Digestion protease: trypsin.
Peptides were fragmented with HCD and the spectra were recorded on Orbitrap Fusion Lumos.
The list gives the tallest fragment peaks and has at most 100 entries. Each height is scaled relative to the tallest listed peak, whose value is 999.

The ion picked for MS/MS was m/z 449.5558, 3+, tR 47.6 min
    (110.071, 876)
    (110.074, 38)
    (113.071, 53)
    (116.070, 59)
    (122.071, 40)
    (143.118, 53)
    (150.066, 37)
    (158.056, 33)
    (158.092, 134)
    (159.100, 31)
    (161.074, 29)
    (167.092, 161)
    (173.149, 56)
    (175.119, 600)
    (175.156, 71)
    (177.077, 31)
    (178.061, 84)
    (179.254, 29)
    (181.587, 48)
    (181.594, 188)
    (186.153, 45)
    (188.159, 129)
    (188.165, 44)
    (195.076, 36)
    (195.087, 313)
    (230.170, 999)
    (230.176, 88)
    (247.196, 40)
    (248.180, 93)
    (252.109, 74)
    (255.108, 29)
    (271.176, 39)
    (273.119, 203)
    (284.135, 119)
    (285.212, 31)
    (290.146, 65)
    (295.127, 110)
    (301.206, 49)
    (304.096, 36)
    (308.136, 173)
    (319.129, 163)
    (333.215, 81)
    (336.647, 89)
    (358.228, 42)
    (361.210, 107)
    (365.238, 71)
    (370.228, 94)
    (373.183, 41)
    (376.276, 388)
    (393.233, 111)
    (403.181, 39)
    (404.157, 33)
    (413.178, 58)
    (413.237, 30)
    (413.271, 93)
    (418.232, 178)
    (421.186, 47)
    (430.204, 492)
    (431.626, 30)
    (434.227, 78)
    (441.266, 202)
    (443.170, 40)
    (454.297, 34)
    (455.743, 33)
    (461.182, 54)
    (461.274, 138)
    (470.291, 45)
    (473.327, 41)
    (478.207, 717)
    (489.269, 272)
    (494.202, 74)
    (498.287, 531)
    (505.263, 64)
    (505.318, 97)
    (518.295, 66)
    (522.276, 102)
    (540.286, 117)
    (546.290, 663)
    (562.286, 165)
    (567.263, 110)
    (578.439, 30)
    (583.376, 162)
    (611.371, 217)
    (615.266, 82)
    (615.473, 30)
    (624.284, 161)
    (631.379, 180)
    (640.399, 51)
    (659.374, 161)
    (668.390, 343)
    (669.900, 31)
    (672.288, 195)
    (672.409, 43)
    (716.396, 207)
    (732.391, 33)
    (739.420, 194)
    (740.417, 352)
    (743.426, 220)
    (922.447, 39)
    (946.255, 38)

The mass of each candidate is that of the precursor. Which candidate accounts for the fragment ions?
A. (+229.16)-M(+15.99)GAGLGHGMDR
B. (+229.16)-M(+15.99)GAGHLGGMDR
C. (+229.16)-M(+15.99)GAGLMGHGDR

It is A, (+229.16)-M(+15.99)GAGLGHGMDR.

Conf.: almost certain
Annotation: 110.071 -> imm(H), 158.092 -> y1-NH3, 175.119 -> y1, 230.170 -> tag ion, 252.109 -> internal GHG, 273.119 -> y2-NH3, 290.146 -> y2, 304.096 -> internal GMD, 308.136 -> y5(2+), 336.647 -> y6(2+), 370.228 -> b2-CH4SO, 404.157 -> y3-NH3, 421.186 -> y3, 434.227 -> b2, 441.266 -> b3-CH4SO, 461.182 -> y4-NH3, 478.207 -> y4, 498.287 -> b4-CH4SO, 505.263 -> b3, 562.286 -> b4, 611.371 -> b5-CH4SO, 615.266 -> y5, 668.390 -> b6-CH4SO, 672.288 -> y6, 732.391 -> b6